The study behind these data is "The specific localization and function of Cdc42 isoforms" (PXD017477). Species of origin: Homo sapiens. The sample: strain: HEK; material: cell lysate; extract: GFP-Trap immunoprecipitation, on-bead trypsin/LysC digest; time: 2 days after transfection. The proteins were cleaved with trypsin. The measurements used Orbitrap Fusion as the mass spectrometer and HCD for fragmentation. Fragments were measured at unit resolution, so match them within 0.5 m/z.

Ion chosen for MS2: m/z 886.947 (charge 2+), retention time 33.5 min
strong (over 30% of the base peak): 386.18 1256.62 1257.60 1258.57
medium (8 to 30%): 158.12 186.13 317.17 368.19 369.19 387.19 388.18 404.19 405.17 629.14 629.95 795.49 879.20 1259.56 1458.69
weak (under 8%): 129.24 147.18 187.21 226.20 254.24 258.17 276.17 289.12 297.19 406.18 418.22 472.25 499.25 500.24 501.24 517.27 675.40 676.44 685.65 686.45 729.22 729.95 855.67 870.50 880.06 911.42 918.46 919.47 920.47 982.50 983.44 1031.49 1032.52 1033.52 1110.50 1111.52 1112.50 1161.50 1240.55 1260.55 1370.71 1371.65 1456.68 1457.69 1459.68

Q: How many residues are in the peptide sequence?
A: 16 residues in total.

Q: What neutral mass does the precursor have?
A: The value is 1771.879 Da, the product of (m/z − 1.00728) and 2.

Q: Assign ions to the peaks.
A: y1 at 147.18, y2 at 276.17, y4 at 418.22, y6 at 675.40, y8 at 918.46, y9 at 1031.49, y11 at 1256.62, y11++ at 629.14, y13 at 1456.68, b2 at 186.13, b3 at 317.17, b4 at 404.19, b5 at 517.27, y1-H2O at 129.24, y2-H2O at 258.17, b4-H2O at 386.18, b5-H2O at 499.25, b5-NH3 at 500.24, a2 at 158.12, a3 at 289.12

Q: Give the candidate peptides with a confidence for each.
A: NAMSLPQLNEKEAAEK
Reliability: 99%
Not ruled out: none in contention

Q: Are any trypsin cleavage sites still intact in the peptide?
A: Uncut after K11; total 1.

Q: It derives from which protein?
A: Cdc42 effector protein 4 (CDC42EP4, Q9H3Q1), residues 115 to 130.

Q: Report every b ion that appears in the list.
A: b2, b3, b4 and b5.

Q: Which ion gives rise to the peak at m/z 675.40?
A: m/z 675.40 is assigned as y6, that is, the last 6 residues (KEAAEK), charge 1+.